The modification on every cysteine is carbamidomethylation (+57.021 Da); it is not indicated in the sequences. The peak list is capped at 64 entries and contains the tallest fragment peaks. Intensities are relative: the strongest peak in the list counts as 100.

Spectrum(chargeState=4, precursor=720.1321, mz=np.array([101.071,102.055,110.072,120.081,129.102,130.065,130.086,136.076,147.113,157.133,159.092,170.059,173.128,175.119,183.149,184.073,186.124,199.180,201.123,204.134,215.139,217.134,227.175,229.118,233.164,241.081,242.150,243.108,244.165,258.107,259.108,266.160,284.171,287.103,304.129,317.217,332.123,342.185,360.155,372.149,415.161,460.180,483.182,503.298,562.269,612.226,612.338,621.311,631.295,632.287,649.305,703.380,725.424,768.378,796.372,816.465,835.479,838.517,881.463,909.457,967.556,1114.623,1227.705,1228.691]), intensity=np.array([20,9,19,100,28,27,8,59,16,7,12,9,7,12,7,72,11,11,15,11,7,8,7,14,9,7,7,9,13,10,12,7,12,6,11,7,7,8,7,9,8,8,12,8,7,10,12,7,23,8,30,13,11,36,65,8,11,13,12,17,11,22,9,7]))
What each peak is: {"y1 +K": 147.113, "y2 +H": 284.171, "y5 +NTL": 612.338, "y6 +I": 725.424, "y7 +L": 838.517, "y8 +E": 967.556, "y9 +F": 1114.623, "y10 +I": 1227.705, "b3 +RGQ": 342.185, "b5 +YG": 562.269, "b6 +S": 649.305, "b7 +F": 796.372, "b8 +L": 909.457, "y1-H2O": 129.102, "y1-NH3": 130.086, "y2-H2O": 266.160, "b6-H2O": 631.295, "a6": 621.311, "a7": 768.378, "a8": 881.463, "int. LI-CO": 199.180, "int. TL": 215.139, "int. LI": 227.175, "int. LQ": 242.150, "int. NQ": 243.108, "int. QE": 258.107, "int. QEN": 372.149, "immonium Q": 101.071, "immonium E": 102.055, "immonium H": 110.072, "immonium F": 120.081, "immonium Y": 136.076}
Proposed peptide: RGQYGSFLQENQELIFELINTLHK (high)
Modifications: none
Error: +6.0 ppm
Protein match: tRNA-dihydrouridine(16/17) synthase [NAD(P)(+)] (NCU00065, Q7RX85)
Organism: Neurospora crassa
Neutral mass: 2876.499 Da

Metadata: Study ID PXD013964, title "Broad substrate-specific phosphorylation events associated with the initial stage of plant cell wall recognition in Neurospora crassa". Organism: Neurospora crassa. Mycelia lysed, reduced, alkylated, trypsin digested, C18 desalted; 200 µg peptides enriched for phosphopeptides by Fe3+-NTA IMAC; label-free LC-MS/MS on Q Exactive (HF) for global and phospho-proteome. Experimental condition: strain: FGSC 2489; genotype: wild type; medium: Vogel's salts, pre-grown on 2% sucrose; treatment: glucomannodextrins; dose: 2 mM; time: 2 minute. Peptides were produced with trypsin as the protease.